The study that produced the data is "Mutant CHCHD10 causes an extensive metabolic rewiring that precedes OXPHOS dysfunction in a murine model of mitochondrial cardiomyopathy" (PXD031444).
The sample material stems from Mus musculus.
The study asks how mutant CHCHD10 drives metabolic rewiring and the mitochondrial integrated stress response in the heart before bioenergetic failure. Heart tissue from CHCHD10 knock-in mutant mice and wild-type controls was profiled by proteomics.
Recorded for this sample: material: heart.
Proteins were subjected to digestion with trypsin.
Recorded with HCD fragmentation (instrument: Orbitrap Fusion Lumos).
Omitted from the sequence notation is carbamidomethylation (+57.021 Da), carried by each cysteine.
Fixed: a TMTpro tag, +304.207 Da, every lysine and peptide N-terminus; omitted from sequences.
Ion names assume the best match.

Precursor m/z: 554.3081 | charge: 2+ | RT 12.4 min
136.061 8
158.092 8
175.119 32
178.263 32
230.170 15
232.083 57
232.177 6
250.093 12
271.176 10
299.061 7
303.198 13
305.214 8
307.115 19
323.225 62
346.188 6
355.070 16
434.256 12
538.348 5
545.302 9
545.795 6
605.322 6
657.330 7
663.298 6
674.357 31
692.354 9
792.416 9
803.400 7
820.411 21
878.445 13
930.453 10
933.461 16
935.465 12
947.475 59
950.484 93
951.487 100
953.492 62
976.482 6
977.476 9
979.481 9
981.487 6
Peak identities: y1 +R at 175.119; y6 at 674.357; b1 +E at 434.256; b3 +NG at 605.322; b4 +S at 692.354; b5 +Q at 820.411; y1-NH3 at 158.092; y2-NH3 at 271.176; y6-NH3 at 657.330; a5 at 792.416; prec-H2O(2+) at 545.302; prec-NH3(2+) at 545.795; tag ion at 305.214
Candidate sequences:
1. ENGSQLR | very strong, 98%
Share of listed intensity explained: 20%
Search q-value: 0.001
Source protein: Endoplasmic reticulum aminopeptidase 1 (Erap1, Q9EQH2)
Residues the ladder does not order: N2-G3